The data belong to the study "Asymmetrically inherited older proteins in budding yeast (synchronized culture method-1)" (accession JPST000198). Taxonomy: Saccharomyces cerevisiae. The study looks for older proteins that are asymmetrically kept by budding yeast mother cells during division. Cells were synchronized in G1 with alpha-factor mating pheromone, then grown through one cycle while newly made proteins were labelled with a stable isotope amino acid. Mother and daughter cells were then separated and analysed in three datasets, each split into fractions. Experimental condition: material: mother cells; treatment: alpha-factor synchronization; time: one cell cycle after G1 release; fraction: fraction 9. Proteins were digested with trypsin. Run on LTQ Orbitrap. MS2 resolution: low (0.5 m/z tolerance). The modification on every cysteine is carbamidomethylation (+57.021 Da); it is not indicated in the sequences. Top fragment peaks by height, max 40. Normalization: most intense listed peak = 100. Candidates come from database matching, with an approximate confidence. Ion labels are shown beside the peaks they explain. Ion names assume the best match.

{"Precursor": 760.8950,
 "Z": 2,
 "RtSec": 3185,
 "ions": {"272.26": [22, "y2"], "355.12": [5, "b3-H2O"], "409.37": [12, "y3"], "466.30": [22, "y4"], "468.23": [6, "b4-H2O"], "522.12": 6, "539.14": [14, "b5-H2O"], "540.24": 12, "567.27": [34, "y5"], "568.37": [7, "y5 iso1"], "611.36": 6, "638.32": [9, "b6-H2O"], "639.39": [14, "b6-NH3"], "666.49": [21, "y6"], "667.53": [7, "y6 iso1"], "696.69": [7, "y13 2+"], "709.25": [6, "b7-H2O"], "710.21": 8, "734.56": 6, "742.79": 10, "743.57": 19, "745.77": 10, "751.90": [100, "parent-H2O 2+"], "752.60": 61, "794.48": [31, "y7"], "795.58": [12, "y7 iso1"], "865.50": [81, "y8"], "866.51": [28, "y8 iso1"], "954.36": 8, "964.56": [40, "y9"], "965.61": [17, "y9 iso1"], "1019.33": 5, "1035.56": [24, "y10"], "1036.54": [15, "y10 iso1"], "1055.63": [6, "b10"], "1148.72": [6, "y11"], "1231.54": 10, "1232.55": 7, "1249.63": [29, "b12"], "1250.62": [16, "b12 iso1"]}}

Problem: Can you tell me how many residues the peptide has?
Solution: It has 14 residues.

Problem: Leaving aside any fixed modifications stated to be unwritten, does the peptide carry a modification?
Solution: No, there is none to report.

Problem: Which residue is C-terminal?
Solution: The residue is arginine (R).

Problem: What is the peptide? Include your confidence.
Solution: ENELAVAQVTGHPR [0.99]

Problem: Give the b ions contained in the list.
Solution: b10 and b12.